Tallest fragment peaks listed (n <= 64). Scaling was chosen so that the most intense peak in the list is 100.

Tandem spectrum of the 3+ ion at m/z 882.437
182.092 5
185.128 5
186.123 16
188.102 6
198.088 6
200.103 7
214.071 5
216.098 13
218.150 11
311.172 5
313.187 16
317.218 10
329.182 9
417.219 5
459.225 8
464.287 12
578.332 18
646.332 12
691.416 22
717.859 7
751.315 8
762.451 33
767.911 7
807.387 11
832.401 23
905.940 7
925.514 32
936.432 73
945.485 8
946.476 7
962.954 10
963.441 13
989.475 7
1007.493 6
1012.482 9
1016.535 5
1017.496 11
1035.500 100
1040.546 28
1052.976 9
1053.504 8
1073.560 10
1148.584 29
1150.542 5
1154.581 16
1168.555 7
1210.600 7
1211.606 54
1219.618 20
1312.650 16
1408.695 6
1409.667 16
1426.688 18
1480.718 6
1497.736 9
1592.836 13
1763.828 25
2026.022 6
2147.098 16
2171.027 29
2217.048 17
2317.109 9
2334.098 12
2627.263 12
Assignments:
  218.150 y2+ +AK
  317.218 y3+ +V
  464.287 y4+ +F
  578.332 y5+ +N
  691.416 y6+ +L
  762.451 y7+ +A
  925.514 y8+ +Y
  1040.546 y9+ +D
  1154.581 y10+ +N
  1211.606 y11+ +G
  1312.650 y12+ +T
  1426.688 y13+ +N
  1497.736 y14+ +A
  186.123 b1+ +[+57.0215]-K
  807.387 b6+
  936.432 b7+ +E
  1035.500 b8+ +V
  1148.584 b9+ +L
  1219.618 b10+ +A
  717.859 b12++ +NT
  1408.695 y13-H2O+
  1409.667 y13-NH3+
  1480.718 y14-NH3+
  1017.496 b8-H2O+
  185.128 int LA
  188.102 int NT-CO
  198.088 int NT-H2O
  216.098 int NT
Best hit: [+57.0215]-KVYTEEEVLANTGNDYALNFVAK
How sure: 80%
Also possible: K[+57.0215]VYTEEEVLANTGNDYALNFVAK 5%; something unlisted 15%
Positional isomers that this scan does not fully resolve.
Source protein: Type I phosphodiesterase/nucleotide pyrophosphatase (Fjoh_0023, A5FP14) | Location: 427-449 | Precursor neutral mass: 2644.289 Da

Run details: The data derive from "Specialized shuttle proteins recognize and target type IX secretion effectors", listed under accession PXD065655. organism=Flavobacterium johnsoniae. Enzymatic digestion was performed using trypsin. The data come from Q Exactive Plus. Fragments with a clear isotope pattern were recalculated as singly charged ions.